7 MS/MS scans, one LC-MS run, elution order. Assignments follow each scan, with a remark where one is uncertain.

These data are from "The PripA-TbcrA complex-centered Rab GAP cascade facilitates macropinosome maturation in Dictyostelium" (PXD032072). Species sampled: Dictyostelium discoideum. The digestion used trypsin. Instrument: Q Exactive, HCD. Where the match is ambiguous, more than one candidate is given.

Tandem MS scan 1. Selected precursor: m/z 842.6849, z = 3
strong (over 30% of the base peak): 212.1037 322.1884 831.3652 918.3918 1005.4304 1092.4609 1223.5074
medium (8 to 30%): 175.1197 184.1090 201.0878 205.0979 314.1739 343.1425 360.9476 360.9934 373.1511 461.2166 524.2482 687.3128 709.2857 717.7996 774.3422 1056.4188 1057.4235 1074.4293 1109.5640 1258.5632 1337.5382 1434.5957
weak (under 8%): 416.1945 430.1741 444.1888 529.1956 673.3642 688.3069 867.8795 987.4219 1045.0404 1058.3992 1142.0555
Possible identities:
1. FGANANGN[Deamidated]GNSSPNMSSSGSYSDFR, 0.45
2. FGANAN[Deamidated]GNGNSSPNMSSSGSYSDFR, 0.30
3. FGANANGNGN[Deamidated]SSPNMSSSGSYSDFR, 0.10
Neutral mass: 2525.033 Da
Assignments under the best match:
mz,ion
175.1197,y1
184.1090,internal PN-28
205.0979,b2
212.1037,internal PN
322.1884,y2
343.1425,internal PNM
373.1511,b4-17
430.1741,internal SPNM
444.1888,b5-17
461.2166,b5
524.2482,y4
687.3128,y5
709.2857,y13-17^2
717.7996,y13^2
774.3422,y6
831.3652,y7
918.3918,y8
987.4219,y9-18
1005.4304,y9
1074.4293,b12-18
1092.4609,y10
1223.5074,y11
1337.5382,y12

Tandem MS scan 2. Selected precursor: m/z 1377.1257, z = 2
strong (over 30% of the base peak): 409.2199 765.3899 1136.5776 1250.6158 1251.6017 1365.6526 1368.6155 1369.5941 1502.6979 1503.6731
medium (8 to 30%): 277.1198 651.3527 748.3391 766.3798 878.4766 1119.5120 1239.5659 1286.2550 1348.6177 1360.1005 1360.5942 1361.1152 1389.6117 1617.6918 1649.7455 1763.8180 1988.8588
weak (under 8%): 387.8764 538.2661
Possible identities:
1. FESQQQQNNFHNN[Deamidated]GSNINLESFR, 0.98
Formula: C116H169N37O42 | Precursor error: +5.2 ppm | Share of listed intensity explained: 66% | Neutral mass: 2752.237 Da
Assignments:
mz,ion
277.1198,b2
409.2199,y3
538.2661,y4
651.3527,y5
748.3391,b6
765.3899,y6
878.4766,y7
1136.5776,y10
1251.6017,y11
1348.6177,y12-17
1365.6526,y12
1368.6155,parent-17^2
1502.6979,y13
1617.6918,b13
1649.7455,y14
1763.8180,y15
1988.8588,b17

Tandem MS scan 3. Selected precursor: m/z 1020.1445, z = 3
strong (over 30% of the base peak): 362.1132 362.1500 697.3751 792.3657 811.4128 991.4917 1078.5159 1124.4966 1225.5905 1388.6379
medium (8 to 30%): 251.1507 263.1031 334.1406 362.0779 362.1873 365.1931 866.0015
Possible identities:
1. FDALHLNPDGATDNSTYFSSLHNYTEK at M+1, 0.60
2. FDALHLNPDGATDN[Deamidated]STYFSSLHNYTEK, 0.25
Neutral mass: 3057.412 Da (M+1 peak)
Assignments under the best match:
mz,ion
251.1507,internal LH
263.1031,b2
334.1406,b3
365.1931,internal HLN
697.3751,b6
811.4128,b7
991.4917,y8
1078.5159,y9
1225.5905,y10
1388.6379,y11

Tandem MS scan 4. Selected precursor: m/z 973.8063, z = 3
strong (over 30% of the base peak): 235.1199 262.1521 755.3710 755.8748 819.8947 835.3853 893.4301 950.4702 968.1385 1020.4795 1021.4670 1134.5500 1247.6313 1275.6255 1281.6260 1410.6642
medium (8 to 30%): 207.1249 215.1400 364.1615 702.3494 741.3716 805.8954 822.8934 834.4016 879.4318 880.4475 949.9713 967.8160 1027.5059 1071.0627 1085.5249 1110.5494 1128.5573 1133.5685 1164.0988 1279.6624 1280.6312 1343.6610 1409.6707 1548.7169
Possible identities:
1. ELESSRPVETFPHEFLWTEEVN[Deamidated]SR, 0.90
Formula: C130H191N33O44 | Precursor error: +8.5 ppm | Share of listed intensity explained: 76% | Neutral mass: 2918.397 Da
Assignments:
mz,ion
207.1249,internal PH-28
215.1400,a2
235.1199,internal PH
262.1521,y2
364.1615,internal PHE
702.3494,b6
755.3710,b13^2
755.8748,b13^2 iso1
819.8947,b14^2
822.8934,y13^2
835.3853,y7
880.4475,b8-18
893.4301,b15^2
949.9713,b16^2
950.4702,b16^2 iso1
968.1385,parent-17^3
1021.4670,y8
1027.5059,b9
1110.5494,b10-18
1128.5573,b10
1134.5500,y9
1247.6313,a11
1275.6255,b11
1281.6260,y10
1410.6642,y11

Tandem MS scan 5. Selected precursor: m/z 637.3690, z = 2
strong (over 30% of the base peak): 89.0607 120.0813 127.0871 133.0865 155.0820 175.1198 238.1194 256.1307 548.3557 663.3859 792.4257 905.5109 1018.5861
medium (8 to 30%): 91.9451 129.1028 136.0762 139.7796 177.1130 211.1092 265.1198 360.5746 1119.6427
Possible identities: unidentified
Neutral mass: 1272.723 Da

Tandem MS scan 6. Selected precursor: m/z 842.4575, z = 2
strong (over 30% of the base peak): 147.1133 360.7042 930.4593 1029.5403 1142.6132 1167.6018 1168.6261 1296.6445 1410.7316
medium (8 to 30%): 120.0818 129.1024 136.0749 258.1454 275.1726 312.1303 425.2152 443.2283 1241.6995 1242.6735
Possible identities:
1. GSGGALVLVIYDEIQK and a sodium ion in place of a proton (+21.982 Da), position not fixed by the fragments, 0.90
Neutral mass: 1682.900 Da
Assignments:
mz,ion
129.1024,y1-18
136.0749,Imm-Y
147.1133,y1
258.1454,y2-17
275.1726,y2
312.1303,b5-18
425.2152,b6-18
443.2283,b6
930.4593,y7
1029.5403,y8
1142.6132,y9
1167.6018,b12
1241.6995,y10
1296.6445,b13

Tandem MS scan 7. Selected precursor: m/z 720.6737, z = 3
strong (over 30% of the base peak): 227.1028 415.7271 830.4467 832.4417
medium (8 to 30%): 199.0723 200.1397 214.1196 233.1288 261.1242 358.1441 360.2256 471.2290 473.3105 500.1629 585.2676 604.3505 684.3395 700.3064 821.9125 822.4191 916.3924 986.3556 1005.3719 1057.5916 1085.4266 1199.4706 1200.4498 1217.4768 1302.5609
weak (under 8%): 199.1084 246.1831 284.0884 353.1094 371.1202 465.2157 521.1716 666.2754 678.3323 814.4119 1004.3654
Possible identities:
1. EGDSEPYGFVNLPEMINVK plus a sodium ion in place of a proton (+21.982 Da), site not determined, 0.40
Neutral mass: 2158.999 Da
Assignments:
mz,ion
199.1084,internal EP-28
214.1196,internal VN
227.1028,internal EP
233.1288,internal PY-28
246.1831,y2
261.1242,internal PY
358.1441,internal PEM
360.2256,y3
415.7271,y7^2
465.2157,internal PYGF
471.2290,internal LPEM
473.3105,y4
604.3505,y5
678.3323,internal PYGFVN
684.3395,internal PEMINV
830.4467,y7
986.3556,b9-18
1004.3654,b9
1005.3719,b9 iso1
1085.4266,b10-18
1199.4706,b11-18
1200.4498,b11-17
1217.4768,b11